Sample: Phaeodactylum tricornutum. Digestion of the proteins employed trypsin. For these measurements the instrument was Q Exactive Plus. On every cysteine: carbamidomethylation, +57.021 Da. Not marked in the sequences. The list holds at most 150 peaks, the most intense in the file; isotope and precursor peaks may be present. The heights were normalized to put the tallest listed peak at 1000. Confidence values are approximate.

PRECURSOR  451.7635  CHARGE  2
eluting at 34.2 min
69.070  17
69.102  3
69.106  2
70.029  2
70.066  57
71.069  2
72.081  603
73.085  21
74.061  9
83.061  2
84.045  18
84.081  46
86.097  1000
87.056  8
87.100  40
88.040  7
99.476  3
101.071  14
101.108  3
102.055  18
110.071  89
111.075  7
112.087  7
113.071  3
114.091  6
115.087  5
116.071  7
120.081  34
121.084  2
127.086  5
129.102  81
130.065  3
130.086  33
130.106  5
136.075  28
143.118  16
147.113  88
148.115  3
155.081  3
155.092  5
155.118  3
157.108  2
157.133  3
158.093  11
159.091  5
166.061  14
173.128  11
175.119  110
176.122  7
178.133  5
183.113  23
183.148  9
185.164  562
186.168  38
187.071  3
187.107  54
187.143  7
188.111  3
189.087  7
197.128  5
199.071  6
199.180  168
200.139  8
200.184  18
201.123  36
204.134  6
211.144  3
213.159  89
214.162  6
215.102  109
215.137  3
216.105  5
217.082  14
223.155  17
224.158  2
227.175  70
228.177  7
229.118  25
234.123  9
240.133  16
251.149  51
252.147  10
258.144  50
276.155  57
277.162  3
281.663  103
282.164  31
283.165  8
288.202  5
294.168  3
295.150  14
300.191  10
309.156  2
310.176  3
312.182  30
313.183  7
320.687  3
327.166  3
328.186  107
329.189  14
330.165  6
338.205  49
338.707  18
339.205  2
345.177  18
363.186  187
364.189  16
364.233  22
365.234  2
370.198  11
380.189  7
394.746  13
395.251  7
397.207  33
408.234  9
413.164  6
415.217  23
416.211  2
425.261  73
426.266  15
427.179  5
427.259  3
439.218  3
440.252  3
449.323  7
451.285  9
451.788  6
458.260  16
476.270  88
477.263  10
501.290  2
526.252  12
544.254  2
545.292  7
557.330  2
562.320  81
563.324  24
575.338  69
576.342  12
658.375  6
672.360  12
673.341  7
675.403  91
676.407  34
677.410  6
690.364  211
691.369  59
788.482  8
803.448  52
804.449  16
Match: VIDVLSEK
Confidence: near certain, 99%
Precursor mass error: +0.4 ppm
Bond coverage: 7 of 7
Source protein: RNA helicase (PHATRDRAFT_27821, B7G0R3)
Position in protein: 148-155
Neutral mass: 901.512 Da
Labelled peaks:
| m/z | ion |
|---|---|
| 147.113 | y_1 |
| 276.155 | y_2 |
| 363.186 | y_3 |
| 476.270 | y_4 |
| 575.338 | y_5 |
| 690.364 | y_6 |
| 803.448 | y_7 |
| 213.159 | b_2 |
| 328.186 | b_3 |
| 427.259 | b_4 |
| 129.102 | y_1-H2O |
| 130.086 | y_1-NH3 |
| 258.144 | y_2-H2O |
| 345.177 | y_3-H2O |
| 458.260 | y_4-H2O |
| 557.330 | y_5-H2O |
| 672.360 | y_6-H2O |
| 673.341 | y_6-NH3 |
| 310.176 | b_3-H2O |
| 185.164 | a_2 |
| 300.191 | a_3 |
| 173.128 | internal-LS-CO |
| 183.113 | internal-LS-H2O |
| 187.107 | internal-DV-CO |
| 189.087 | internal-SE-CO |
| 199.071 | internal-SE-H2O |
| 201.123 | internal-LS |
| 215.102 | internal-DV |
| 217.082 | internal-SE |
| 229.118 | internal-ID |
| 330.165 | internal-LSE |
| 415.217 | internal-DVLS |
| 72.081 | immonium V |
| 84.045 | immonium E-H2O |
| 84.081 | immonium K-NH3 |
| 86.097 | immonium L/I |
| 88.040 | immonium D |
| 101.108 | immonium K |
| 102.055 | immonium E |
| 73.085 | immonium V 13C |
| 87.100 | immonium L/I 13C |
| 130.106 | y_1-H2O 13C |
| 148.115 | y_1 13C |
| 186.168 | a_2 13C |
| 188.111 | internal-DV-CO 13C |
| 214.162 | b_2 13C |
| 216.105 | internal-DV 13C |
| 329.189 | b_3 13C |
| 364.189 | y_3 13C |
| 576.342 | y_5 13C |
| 691.369 | y_6 13C |
| 804.449 | y_7 13C |